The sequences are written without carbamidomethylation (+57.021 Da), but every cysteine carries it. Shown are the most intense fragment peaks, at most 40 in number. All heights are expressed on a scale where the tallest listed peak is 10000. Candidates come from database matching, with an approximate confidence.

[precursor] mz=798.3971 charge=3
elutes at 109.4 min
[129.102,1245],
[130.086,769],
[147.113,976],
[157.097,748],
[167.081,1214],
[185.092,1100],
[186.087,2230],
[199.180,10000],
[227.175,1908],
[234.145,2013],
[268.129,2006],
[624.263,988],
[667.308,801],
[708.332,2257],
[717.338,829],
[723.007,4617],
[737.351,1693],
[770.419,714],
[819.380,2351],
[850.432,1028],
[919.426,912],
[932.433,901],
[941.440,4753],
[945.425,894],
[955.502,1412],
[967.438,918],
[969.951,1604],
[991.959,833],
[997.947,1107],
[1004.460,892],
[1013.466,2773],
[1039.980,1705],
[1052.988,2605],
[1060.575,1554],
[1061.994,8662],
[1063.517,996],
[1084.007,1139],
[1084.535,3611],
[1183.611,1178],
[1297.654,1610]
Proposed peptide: IIPSTPFPQEGQPLILTCESK and a calcium ion in place of two protons (+37.947 Da), position not fixed by the fragments
Estimated confidence: high
Observed mass: 2392.169 Da
Marked peaks:
[129.102,1245] y(1)-H2O,
[130.086,769] y(1)-NH3,
[147.113,976] y(1),
[157.097,748] unknown,
[167.081,1214] unknown,
[185.092,1100] unknown,
[186.087,2230] unknown,
[199.180,10000] a(2),
[227.175,1908] b(2),
[234.145,2013] y(2),
[268.129,2006] unknown,
[624.263,988] y(5),
[667.308,801] unknown,
[708.332,2257] unknown,
[717.338,829] unknown,
[723.007,4617] y(19)^3+,
[737.351,1693] y(6),
[770.419,714] unknown,
[819.380,2351] y(14)^2+,
[850.432,1028] y(7),
[919.426,912] unknown,
[932.433,901] y(16)-H2O^2+,
[941.440,4753] y(16)^2+,
[945.425,894] unknown,
[955.502,1412] unknown,
[967.438,918] unknown,
[969.951,1604] unknown,
[991.959,833] y(17)^2+,
[997.947,1107] unknown,
[1004.460,892] unknown,
[1013.466,2773] unknown,
[1039.980,1705] unknown,
[1052.988,2605] unknown,
[1060.575,1554] y(9),
[1061.994,8662] unknown,
[1063.517,996] unknown,
[1084.007,1139] y(19)^2+,
[1084.535,3611] unknown,
[1183.611,1178] unknown,
[1297.654,1610] unknown

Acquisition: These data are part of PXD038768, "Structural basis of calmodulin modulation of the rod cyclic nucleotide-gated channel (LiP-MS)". Sample organism: Bos taurus. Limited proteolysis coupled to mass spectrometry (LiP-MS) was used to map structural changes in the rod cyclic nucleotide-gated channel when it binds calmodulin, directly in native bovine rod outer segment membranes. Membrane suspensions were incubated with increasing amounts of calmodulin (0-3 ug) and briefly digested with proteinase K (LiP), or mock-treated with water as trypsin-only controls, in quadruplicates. Conditions of this sample: material: rod outer segment membranes. The protein sample was treated with trypsin for digestion. Fragmentation: HCD; instrument: Orbitrap Exploris 480.